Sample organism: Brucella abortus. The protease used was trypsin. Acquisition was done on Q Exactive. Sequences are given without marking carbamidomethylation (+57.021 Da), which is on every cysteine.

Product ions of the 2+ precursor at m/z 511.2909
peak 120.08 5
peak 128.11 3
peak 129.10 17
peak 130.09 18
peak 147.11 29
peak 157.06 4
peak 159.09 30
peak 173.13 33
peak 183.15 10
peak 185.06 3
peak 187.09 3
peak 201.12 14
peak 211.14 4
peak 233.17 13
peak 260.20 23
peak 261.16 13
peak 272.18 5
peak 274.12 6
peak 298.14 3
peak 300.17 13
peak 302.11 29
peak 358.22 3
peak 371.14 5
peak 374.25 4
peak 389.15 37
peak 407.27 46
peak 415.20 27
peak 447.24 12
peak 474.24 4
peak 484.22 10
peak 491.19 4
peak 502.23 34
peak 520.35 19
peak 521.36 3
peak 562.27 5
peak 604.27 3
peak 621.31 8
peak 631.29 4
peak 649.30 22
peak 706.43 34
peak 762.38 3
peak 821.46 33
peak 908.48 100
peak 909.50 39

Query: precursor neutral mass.
1020.567 Da; that is (m/z − 1.00728) times 2.

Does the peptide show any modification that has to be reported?
Negative.

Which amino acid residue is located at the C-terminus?
Lysine [K].

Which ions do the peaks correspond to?
Imm-F = 120.08, y1-H2O = 129.10, y1-NH3 = 130.09, y1 = 147.11, Imm-W = 159.09, a2 = 173.13, b2 = 201.12, int(LF-CO) = 233.17, y2 = 260.20, int(LF) = 261.16, int(WL-CO) = 272.18, int(DW-CO) = 274.12, b3-H2O = 298.14, int(WL) = 300.17, int(DW) = 302.11, int(SDW) = 389.15, y3 = 407.27, int(DWL) = 415.20, int(WLF) = 447.24, a4 = 474.24, b4-H2O = 484.22, b4 = 502.23, y4 = 520.35, int(DWLF) = 562.27, y5 = 706.43, b6 = 762.38, y6 = 821.46, y7 = 908.48

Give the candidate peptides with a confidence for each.
ISDWLFLK
Probability correct: 99%